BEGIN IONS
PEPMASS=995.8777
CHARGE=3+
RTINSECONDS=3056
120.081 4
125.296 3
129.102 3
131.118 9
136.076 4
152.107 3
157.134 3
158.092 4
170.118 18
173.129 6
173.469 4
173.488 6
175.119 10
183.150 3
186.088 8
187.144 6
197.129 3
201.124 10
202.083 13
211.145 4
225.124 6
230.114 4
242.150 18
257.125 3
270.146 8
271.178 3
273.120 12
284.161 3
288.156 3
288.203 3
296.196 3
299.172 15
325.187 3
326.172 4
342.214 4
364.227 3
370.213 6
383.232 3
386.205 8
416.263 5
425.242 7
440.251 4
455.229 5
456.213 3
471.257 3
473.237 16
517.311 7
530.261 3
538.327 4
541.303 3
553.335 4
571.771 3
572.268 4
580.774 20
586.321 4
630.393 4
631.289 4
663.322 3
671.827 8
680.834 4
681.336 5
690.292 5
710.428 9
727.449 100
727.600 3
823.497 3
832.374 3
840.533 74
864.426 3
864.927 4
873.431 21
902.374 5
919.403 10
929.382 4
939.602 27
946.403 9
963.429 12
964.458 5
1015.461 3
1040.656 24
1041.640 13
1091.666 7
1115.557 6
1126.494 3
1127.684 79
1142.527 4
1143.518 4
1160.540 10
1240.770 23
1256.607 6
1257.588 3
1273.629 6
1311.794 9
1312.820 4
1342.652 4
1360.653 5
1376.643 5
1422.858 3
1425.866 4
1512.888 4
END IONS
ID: LQGATC(cam)SNNK(hib)LSLSNAISTVLPLTQLR (probable, 90%)
Formula: C127H221N37O43S; Monoisotopic mass: 2984.5965 Da; Mass error: +5.0 ppm; Bonds covered: 24 of 26; Protein's organism: Mus musculus; Measured neutral mass: 2984.611 Da
Labelled peaks:
* 727.449 = y6
* 1127.684 = y10
* 840.533 = y7
* 939.602 = y8
* 1040.656 = y9
* 1240.770 = y11
* 873.431 = b16(2+)
* 580.774 = b10(2+)
* 242.150 = b2
* 299.172 = b3
* 202.083 = int SN
* 273.120 = int SNA
* 1160.540 = b10
* 175.119 = y1
* 201.124 = int LS
* 946.403 = b9
* 1311.794 = y12
* 710.428 = y6-17
* 270.146 = int SLS-18
* 386.205 = int LSNA
* 671.827 = b12-18(2+)
* 186.088 = int QG
* 517.311 = y4
* 1273.629 = b11
* 370.213 = b4
* 173.129 = int LS-28
* 1256.607 = b11-17
* 225.124 = b2-17
* 681.336 = b12(2+)+i
* 1360.653 = b12
* 416.263 = y3
* 211.145 = int LP
* 230.114 = int TQ
* 1143.518 = b10-17
* 1512.888 = y14
* 1142.527 = b10-18
* 929.382 = b9-17
* 1342.652 = b12-18
* 572.268 = b10-17(2+)
* 1425.866 = y13
* 158.092 = y1-17
* 342.214 = a4
* 630.393 = y5
* 680.834 = b12(2+)
* 864.927 = b16-17(2+)
* 440.251 = int PLTQ
* 553.335 = int PLTQL
* 631.289 = b6
* 471.257 = b5
* 364.227 = y6(2+)
* 823.497 = y7-17
* 271.178 = a3
* 571.771 = b10-18(2+)
* 832.374 = b8
* 530.261 = int SNNK(hib)
* 864.426 = b16-18(2+)
* 288.156 = int SLS
* 183.150 = int LP-28
* 288.203 = y2
* 257.125 = int QGA

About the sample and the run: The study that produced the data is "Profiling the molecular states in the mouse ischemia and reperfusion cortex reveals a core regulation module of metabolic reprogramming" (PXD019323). The sample derives from Mus musculus. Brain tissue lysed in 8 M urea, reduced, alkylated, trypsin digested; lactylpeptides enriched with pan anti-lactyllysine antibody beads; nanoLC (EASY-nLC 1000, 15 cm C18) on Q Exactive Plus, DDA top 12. The digest was prepared with trypsin. Tandem mass spectra were obtained on Q Exactive Plus by means of HCD fragmentation.